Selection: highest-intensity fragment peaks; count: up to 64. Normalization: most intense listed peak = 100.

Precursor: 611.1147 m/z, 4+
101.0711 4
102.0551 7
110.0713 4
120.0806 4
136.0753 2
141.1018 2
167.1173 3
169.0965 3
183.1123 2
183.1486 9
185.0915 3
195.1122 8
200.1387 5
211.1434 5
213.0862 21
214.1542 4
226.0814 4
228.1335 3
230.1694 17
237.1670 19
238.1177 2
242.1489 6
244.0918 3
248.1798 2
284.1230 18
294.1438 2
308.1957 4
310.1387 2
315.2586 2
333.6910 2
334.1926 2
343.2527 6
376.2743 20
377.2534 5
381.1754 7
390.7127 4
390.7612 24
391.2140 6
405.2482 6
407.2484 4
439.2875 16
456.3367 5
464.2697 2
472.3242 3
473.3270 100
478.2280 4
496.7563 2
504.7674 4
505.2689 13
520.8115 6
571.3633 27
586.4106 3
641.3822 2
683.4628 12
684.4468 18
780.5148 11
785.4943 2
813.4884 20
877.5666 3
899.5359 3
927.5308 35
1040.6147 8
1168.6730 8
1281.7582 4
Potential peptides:
1) (tmt)-LLDLENIQIPDAPPPIPK(tmt) - firm
Mods: a TMT 6/10/11-plex tag on the N-terminus and a TMT 6/10/11-plex tag on K18
Formula: C108[13C]8H191N23[15N]2O31
Calculated mass: 2440.4347 Da
Precursor mass error: -2.0 ppm
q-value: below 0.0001
Measured neutral mass: 2440.430 Da
Order taken from the database: P10-A12
Annotated peaks:
376.27,y1
473.33,y2
237.17,y2(2+)
586.41,y3
683.46,y4
780.51,y5
390.76,y5(2+)
877.57,y6
439.29,y6(2+)
343.25,b1
456.34,b2
571.36,b3
684.45,b4
813.49,b5
927.53,b6
1040.61,b7
1168.67,b8
1281.76,b9
315.26,a1
785.49,a5
899.54,a6
141.10,internal-AP-CO
167.12,internal-PP-CO
169.10,internal-AP
183.15,internal-IP-CO
185.09,internal-PD-CO
195.11,internal-PP
200.14,internal-NI-CO
211.14,internal-IP
213.09,internal-PD
214.15,internal-IQ-CO
226.08,internal-EN-H2O
228.13,internal-NI
242.15,internal-IQ
244.09,internal-EN
284.12,internal-PDA
308.20,internal-PPI
381.18,internal-PDAP
405.25,internal-PPPI
478.23,internal-PDAPP
101.07,Imm-Q
102.06,Imm-E
230.17,cleaved tag

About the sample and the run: Sample from Mus musculus. Sample conditions: material: CD4+ T cell blasts; extract: streptavidin affinity purification; mixed: p110δ-AviTag vs control pull-down, unstimulated vs TCR-stimulated. Digested with trypsin. Acquisition details: instrument Q Exactive Plus, fragmentation HCD.